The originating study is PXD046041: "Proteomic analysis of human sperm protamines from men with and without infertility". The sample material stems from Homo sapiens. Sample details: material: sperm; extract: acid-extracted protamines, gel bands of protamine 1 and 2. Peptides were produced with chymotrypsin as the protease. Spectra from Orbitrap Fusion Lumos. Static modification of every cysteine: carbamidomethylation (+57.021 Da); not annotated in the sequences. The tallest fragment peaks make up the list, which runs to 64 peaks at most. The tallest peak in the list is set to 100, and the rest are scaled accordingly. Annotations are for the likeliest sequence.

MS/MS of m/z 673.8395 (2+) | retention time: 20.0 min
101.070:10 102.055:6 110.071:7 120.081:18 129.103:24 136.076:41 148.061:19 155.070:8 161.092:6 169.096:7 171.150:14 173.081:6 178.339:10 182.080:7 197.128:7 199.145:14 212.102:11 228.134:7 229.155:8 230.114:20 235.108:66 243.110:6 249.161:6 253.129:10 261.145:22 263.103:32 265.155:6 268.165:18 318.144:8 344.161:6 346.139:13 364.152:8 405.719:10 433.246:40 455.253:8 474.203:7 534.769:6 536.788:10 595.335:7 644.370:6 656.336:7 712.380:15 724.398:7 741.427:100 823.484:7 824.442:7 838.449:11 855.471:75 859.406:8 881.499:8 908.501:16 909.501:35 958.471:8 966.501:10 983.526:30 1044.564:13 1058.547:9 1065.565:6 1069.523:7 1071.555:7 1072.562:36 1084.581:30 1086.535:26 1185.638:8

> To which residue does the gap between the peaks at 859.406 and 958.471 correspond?
For a gap of 99.065, the match is valine (V), with residue mass 99.068.

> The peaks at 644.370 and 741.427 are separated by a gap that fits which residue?
The step is 97.057; proline (P) has residue mass 97.053 and matches it.

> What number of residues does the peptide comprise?
Length: 11 residues.

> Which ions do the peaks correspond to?
148.06 (y1 +E); 261.15 (y2 +L); 644.37 (y5 +RVQ); 741.43 (y6 +P); 855.47 (y7 +N); 983.53 (y8 +Q); 1084.58 (y9 +T); 263.10 (b2 +DF); 364.15 (b3 +T); 859.41 (b7); 958.47 (b8 +V); 1086.54 (b9 +Q); 724.40 (y6-NH3); 838.45 (y7-NH3); 966.50 (y8-NH3); 346.14 (b3-H2O); 474.20 (b4-H2O); 534.77 (b9-H2O++); 235.11 (a2); 212.10 (internal NP); 228.13 (internal VQ); 230.11 (internal TQ); 243.11 (internal QN); 101.07 (imm(Q)); 102.06 (imm(E)); 120.08 (imm(F))

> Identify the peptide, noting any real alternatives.
DFTQNPRVQLE
Estimated probability: 0.99

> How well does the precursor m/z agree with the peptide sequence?
Computed m/z 673.8386, giving +1.3 ppm error.

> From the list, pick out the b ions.
b2, b3, b7, b8 and b9.

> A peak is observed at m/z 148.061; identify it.
The peak at m/z 148.061 is y1: the last residue (E), charge 1+.